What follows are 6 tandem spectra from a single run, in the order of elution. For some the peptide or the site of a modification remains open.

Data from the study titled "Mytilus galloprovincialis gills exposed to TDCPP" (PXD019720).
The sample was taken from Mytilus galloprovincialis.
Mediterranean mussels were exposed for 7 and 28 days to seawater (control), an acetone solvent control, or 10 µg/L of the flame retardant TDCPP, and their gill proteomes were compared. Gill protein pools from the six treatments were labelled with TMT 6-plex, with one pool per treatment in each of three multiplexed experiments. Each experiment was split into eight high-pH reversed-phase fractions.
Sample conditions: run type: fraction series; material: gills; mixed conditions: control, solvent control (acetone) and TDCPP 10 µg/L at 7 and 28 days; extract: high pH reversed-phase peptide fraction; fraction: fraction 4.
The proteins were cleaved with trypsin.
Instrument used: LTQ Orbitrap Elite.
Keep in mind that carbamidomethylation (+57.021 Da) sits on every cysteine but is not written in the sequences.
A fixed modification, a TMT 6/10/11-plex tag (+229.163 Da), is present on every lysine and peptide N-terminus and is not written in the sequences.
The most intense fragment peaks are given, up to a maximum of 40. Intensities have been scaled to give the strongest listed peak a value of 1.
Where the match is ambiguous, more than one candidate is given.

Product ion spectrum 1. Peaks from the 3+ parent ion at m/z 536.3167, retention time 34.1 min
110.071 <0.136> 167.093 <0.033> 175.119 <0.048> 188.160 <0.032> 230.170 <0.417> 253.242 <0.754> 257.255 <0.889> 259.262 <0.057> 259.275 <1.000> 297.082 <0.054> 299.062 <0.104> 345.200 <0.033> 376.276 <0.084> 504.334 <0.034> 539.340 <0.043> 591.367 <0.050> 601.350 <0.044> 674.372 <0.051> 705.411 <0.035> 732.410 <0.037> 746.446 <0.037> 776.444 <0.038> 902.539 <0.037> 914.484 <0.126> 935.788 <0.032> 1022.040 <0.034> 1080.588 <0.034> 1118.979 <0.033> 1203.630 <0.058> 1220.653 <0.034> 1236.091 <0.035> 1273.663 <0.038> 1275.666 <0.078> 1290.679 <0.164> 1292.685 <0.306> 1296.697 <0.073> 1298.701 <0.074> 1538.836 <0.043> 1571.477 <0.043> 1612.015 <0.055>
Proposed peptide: DKEANSQK
How sure: 90%
Marked peaks:
cleaved tag: 230.170
b1: 345.200
y1: 376.276
y2: 504.334
y3: 591.367
y4: 705.411
y5: 776.444
b4: 902.539

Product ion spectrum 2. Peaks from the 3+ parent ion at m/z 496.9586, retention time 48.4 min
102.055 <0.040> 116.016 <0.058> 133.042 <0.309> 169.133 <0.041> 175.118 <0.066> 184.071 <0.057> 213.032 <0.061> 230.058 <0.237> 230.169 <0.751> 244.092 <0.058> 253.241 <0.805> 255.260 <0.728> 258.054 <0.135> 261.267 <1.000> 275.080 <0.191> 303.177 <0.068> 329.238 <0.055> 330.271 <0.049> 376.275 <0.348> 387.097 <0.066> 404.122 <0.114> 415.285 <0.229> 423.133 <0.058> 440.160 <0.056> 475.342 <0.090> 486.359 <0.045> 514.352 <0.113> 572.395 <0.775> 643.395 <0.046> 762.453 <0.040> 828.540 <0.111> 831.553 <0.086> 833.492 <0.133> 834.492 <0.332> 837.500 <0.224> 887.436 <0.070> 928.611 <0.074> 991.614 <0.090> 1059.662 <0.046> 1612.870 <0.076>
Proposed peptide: no peptide assigned

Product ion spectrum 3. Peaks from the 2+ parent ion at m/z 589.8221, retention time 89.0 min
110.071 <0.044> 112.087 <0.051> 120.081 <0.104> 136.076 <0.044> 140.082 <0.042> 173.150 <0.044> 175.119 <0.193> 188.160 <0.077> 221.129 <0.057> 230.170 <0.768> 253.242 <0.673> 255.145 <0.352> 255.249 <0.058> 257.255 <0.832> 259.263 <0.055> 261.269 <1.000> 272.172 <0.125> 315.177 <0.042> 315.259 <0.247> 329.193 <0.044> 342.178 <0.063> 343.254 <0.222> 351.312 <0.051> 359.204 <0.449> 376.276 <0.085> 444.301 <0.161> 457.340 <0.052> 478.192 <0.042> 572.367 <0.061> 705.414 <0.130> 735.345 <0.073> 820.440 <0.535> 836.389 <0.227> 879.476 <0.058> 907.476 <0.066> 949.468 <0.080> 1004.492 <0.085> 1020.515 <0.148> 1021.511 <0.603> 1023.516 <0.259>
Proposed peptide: ITFNDSPR
How sure: 99%
Marked peaks:
imm(R-17): 112.087
imm(F): 120.081
y1: 175.119
cleaved tag: 230.170
y2-17: 255.145
y2: 272.172
a1: 315.259
y3-17: 342.178
b1: 343.254
y3: 359.204
b2: 444.301
int. TFND: 478.192
b4: 705.414
y6: 735.345
b5: 820.440
y7: 836.389
a6: 879.476
b6: 907.476

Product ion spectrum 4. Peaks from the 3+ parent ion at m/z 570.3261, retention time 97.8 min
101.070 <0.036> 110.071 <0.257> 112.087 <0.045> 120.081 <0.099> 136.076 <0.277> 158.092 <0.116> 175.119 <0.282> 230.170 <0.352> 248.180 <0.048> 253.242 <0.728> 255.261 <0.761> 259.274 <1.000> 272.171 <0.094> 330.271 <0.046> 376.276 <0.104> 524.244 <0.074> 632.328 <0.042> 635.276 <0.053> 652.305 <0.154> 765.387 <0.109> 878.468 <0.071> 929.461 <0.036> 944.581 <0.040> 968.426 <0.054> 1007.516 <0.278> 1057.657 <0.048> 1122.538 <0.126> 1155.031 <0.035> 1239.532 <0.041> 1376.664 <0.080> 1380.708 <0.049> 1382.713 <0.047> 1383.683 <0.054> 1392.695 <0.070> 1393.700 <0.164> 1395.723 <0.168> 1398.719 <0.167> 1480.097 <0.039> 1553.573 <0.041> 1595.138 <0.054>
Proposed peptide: KDELLQGYER
How sure: 99%
Marked peaks:
imm(Q): 101.070
imm(R-17): 112.087
imm(Y): 136.076
y1-17: 158.092
y1: 175.119
cleaved tag: 230.170
y4: 524.244
y5-17: 635.276
y5: 652.305
y6: 765.387
y7: 878.468
b4: 944.581
y8: 1007.516
b5: 1057.657
y9: 1122.538

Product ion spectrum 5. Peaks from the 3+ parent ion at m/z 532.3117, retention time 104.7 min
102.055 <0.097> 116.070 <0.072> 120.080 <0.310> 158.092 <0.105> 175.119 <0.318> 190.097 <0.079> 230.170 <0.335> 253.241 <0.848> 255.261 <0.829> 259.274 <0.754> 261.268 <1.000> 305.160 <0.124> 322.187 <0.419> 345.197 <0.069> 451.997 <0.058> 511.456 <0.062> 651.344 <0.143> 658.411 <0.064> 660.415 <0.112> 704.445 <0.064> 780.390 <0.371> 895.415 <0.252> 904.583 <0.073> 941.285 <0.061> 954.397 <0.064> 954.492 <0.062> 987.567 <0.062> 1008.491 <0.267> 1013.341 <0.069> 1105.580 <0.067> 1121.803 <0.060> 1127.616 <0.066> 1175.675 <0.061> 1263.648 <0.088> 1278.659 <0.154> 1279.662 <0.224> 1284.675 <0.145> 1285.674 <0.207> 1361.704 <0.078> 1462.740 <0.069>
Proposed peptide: KLDESLEFR
How sure: 99%
Marked peaks:
imm(E): 102.055
imm(F): 120.080
y1-17: 158.092
y1: 175.119
cleaved tag: 230.170
y2-17: 305.160
y2: 322.187
y5: 651.344
y6: 780.390
y7: 895.415
y8: 1008.491

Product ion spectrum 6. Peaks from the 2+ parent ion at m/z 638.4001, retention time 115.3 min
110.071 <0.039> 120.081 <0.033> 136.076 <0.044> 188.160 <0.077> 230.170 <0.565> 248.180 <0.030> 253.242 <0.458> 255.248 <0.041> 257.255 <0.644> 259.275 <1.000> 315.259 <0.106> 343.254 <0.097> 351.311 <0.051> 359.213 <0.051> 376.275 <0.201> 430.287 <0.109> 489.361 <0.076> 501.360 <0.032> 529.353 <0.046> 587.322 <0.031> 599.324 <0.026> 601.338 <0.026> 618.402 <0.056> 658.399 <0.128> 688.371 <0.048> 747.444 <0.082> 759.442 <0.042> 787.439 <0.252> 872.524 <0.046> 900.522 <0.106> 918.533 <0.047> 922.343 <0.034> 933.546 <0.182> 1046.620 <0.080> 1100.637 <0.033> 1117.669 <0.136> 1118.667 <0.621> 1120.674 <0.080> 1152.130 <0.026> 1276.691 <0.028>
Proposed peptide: LSVEELK
How sure: 45%
Other contenders: LSVEEIK (45%)
I/L variants: identical fragment masses.
Marked peaks, assuming the first:
cleaved tag: 230.170
a1: 315.259
b1: 343.254
y1: 376.275
b2: 430.287
y2: 489.361
a3: 501.360
b3: 529.353
y3: 618.402
b4: 658.399
y4: 747.444
a5: 759.442
b5: 787.439
a6: 872.524
b6: 900.522
y6: 933.546